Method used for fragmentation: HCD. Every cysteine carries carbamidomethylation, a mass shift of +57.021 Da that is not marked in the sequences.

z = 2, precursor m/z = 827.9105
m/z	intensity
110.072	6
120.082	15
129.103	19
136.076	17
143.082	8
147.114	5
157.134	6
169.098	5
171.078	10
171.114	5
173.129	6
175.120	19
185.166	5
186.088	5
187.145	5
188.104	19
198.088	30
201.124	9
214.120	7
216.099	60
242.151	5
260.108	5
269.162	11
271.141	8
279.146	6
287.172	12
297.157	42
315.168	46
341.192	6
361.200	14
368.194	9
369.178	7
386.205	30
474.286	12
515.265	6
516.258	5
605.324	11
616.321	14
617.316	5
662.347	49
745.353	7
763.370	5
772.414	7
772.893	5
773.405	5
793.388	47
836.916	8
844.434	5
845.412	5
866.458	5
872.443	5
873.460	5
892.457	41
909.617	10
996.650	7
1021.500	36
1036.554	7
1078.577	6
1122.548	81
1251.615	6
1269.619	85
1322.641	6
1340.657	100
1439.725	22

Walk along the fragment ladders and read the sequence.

A precursor at m/z 827.9105 with charge 2+ means a neutral mass of 1653.806 Da.

y series read C-terminus first; origin at water plus a proton (19.018):
y1 175.120: +156.102 = R
y2 361.200: +186.080 = W
y3 474.286: +113.086 = L/I
y4 605.324: +131.038 = M
y5 662.347: +57.023 = G
y6 793.388: +131.041 = M
y7 892.457: +99.069 = V
y8 1021.500: +129.043 = E
y9 1122.548: +101.048 = T
y10 1269.619: +147.071 = F
y11 1340.657: +71.038 = A
y12 1439.725: +99.068 = V
From: last y ion; to: whole peptide (MH+); difference: 215.09 = maybe N + T, or Q + S; order not shown

Here is the b series, read from the N-terminus and starting from a proton (1.007):
b2 216.099: +215.092 = maybe N + T, or Q + S; order not shown
b3 315.168: +99.069 = V
b4 386.205: +71.037 = A
b 763.370: +377.165 = a stretch of undetermined residues

Combined: [gap 215.092]VAFTEVMGMLWR. These steps give only the mass of each gap. Read L as L or I.

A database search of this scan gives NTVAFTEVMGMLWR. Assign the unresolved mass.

- NT: calculated 215.091, observed 215.092
Total: 1653.801 Da calculated, 1653.806 Da from the precursor.

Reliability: secure, 99%
Annotated peaks: y1 +R at 175.120; y2 +W at 361.200; y3 +L at 474.286; y4 +M at 605.324; y5 +G at 662.347; y6 +M at 793.388; y7 +V at 892.457; y8 +E at 1021.500; y9 +T at 1122.548; y10 +F at 1269.619; y11 +A at 1340.657; y12 +V at 1439.725; b2 +NT at 216.099; b3 +V at 315.168; b4 +A at 386.205; b7 +FTE at 763.370; y10-H2O at 1251.615; y11-H2O at 1322.641; b2-H2O at 198.088; b3-H2O at 297.157; b4-H2O at 368.194; b4-NH3 at 369.178; b5-H2O at 515.265; b7-H2O at 745.353; b8-NH3 at 845.412; a2 at 188.104; a3 at 287.172; int VA at 171.114; int TV-CO at 173.129; int TV at 201.124; Imm-F at 120.082